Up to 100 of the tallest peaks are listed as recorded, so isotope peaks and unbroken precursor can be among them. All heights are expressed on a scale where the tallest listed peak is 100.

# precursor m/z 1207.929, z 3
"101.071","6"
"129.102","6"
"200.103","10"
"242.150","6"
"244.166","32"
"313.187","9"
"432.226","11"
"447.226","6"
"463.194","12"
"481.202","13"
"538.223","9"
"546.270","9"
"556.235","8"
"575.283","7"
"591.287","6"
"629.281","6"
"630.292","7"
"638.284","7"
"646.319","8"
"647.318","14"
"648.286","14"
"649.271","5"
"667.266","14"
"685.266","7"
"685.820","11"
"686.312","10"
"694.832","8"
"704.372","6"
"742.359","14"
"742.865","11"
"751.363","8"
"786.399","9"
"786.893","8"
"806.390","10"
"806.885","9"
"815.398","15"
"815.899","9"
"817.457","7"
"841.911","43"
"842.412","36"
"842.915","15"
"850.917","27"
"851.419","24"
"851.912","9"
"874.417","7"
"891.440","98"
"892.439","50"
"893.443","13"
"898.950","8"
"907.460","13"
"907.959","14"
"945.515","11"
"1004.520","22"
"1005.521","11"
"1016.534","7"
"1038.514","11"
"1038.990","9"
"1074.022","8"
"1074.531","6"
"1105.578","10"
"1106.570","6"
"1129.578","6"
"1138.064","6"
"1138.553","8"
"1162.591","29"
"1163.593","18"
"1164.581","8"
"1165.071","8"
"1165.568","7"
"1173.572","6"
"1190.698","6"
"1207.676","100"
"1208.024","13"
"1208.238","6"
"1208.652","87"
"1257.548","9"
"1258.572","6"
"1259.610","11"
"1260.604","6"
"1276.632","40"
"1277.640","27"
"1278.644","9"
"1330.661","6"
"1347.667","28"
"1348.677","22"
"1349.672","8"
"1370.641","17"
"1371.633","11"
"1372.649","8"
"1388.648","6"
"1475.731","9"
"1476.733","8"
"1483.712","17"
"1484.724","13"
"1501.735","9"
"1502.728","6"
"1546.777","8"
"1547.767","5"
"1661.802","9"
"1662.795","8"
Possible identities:
1. EPGSQGEPLHQDIIQALFDAQANGTLPFTNGMPK | 0.99
Chemical formula: C159H245N43O52S | Theoretical neutral mass: 3620.7569 Da | Explained intensity: 75% | Bond coverage: 20 of 33 | Taxon: Akkermansia muciniphila | Precursor neutral mass: 3620.765 Da | Residues whose order the peaks leave open: E1-G6, E7-D12, P27-F28, G31-M32, P33-K34
Peaks accounted for:
244.166  y2
432.226  y4
546.270  y5
647.318  y6
891.440  y8
1004.520  y9
1105.578  y10
1162.591  y11
1276.632  y12
1347.667  y13
1475.731  y14
1546.777  y15
1661.802  y16
556.235  b6
638.284  b12++
1388.648  b13
694.832  b13++
1501.735  b14
751.363  b14++
815.398  b15++
850.917  b16++
907.460  b17++
1038.514  b19++
1074.022  b20++
1138.064  b21++
1173.572  b22++
129.102  y1-H2O
630.292  y6-NH3
874.417  y8-NH3
1259.610  y12-NH3
1330.661  y13-NH3
481.202  b5-H2O
538.223  b6-H2O
667.266  b7-H2O
1257.548  b12-H2O
629.281  b12-H2O++
1370.641  b13-H2O
685.820  b13-H2O++
686.312  b13-NH3++
1483.712  b14-H2O
742.359  b14-H2O++
806.390  b15-H2O++
841.911  b16-H2O++
898.950  b17-NH3++
1164.581  b22-H2O++
200.103  internal-QA
242.150  internal-IQ
313.187  internal-IQA
447.226  internal-ALFD
591.287  internal-PLHQD
648.286  internal-PFTNGM
704.372  internal-PLHQDI
101.071  immonium Q
742.865  b14-H2O++ M+1
806.885  b15-H2O++ M+1
815.899  b15++ M+1
842.412  b16-H2O++ M+1
842.915  b16-H2O++ M+2
851.419  b16++ M+1
892.439  y8 M+1
893.443  y8 M+2
907.959  b17++ M+1
1005.521  y9 M+1
1074.531  b20++ M+1
1163.593  y11 M+1
1260.604  y12-NH3 M+1
1277.640  y12 M+1
1278.644  y12 M+2
1348.677  y13 M+1
1349.672  y13 M+2
1371.633  b13-H2O M+1
1476.733  y14 M+1
1484.724  b14-H2O M+1
1502.728  b14 M+1
1547.767  y15 M+1
1662.795  y16 M+1

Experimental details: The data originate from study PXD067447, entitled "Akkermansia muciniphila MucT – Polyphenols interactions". The specimen is from Akkermansia muciniphila ATCC BAA-835. Recorded for this sample: strain: MucT (ATCC BAA-835); material: cells; medium: basal medium; treatment: vehicle control; time: 21 h. enzyme=trypsin. Measured on Orbitrap Exploris 480 (HCD).